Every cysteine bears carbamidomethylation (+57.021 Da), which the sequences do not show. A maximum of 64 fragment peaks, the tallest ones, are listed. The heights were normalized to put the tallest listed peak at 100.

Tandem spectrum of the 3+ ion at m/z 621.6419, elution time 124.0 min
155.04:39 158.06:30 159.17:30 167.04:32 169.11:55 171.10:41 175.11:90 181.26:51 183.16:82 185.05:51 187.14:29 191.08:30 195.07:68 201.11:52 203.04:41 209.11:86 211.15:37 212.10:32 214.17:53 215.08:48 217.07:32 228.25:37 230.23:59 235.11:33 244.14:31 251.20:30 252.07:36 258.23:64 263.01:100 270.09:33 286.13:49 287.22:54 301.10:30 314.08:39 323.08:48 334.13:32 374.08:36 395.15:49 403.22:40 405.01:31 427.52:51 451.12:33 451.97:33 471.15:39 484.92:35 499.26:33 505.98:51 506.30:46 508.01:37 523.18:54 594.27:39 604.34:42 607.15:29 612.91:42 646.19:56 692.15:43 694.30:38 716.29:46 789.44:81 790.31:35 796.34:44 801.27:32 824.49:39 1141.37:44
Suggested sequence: AVDFMASSQAFREYLK (90%)
PTMs: none; Molecular formula: C84H127N21O25S; Monoisotopic mass: 1861.9033 Da; Precursor error: +0.3 ppm; Intensity explained: 11%; Cleavages seen: 3 of 15; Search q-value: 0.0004; Source protein: Uncharacterized protein YibT (yibT, P0C265); Organism: Escherichia coli; Measured neutral mass: 1861.904 Da; Order taken from the database: A1-V2, M5-K16
What each peak is: 789.44 [y13^2], 258.23 [a3], 286.13 [b3], 716.29 [y12^2], 171.10 [b2], 607.15 [a6]

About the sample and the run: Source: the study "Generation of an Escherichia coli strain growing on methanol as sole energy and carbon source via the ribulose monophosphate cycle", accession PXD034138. Biological source: Escherichia coli. Conditions of this sample: material: cells. enzyme=trypsin. The measurements were made on Orbitrap Fusion Lumos. Expect fragment mass errors of up to 0.5 m/z.